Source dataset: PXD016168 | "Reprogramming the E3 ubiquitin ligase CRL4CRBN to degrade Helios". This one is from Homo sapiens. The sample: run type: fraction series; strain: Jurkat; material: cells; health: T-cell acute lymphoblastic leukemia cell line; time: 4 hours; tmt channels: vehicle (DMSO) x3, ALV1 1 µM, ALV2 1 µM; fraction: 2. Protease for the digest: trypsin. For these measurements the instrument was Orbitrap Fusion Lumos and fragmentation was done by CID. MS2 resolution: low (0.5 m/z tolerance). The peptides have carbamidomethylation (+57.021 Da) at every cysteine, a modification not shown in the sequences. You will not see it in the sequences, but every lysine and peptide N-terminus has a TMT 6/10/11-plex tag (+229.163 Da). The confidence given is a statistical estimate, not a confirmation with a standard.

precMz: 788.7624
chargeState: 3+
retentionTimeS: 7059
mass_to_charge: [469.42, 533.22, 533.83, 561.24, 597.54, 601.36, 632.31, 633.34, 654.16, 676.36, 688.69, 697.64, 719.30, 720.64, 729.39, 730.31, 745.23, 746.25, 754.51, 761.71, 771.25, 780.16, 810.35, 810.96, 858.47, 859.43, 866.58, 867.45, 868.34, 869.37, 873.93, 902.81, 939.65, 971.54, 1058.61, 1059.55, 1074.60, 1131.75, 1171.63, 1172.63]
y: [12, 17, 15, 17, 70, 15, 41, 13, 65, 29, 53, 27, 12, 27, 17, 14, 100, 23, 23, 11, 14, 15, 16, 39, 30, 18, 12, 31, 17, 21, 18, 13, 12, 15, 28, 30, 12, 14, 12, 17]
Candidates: {"LEEQHAQQLSLLIAEQER": "99%"}
Modifications: only the fixed ones
Chemical formula: C99[13C]4H171N28[15N]O34
Mass error: +0.3 ppm
Explained intensity: 60%
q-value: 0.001
Source protein: Centriolar coiled-coil protein of 110 kDa (CCP110, O43303)
Location: 659-676
Precursor neutral mass: 2363.265 Da
Annotation:
745.23 y6
597.54 b8++
654.16 b9++
632.31 y5
867.45 b13++
858.47 y7
1058.61 y9
697.64 b10++
746.25 y6 isotope
859.43 y7 isotope
533.22 b7++
561.24 y4
729.39 b4
810.35 b12++
601.36 b3
971.54 y8
633.34 y5 isotope
902.81 b14++
1171.63 y10
866.58 b5
469.42 b6++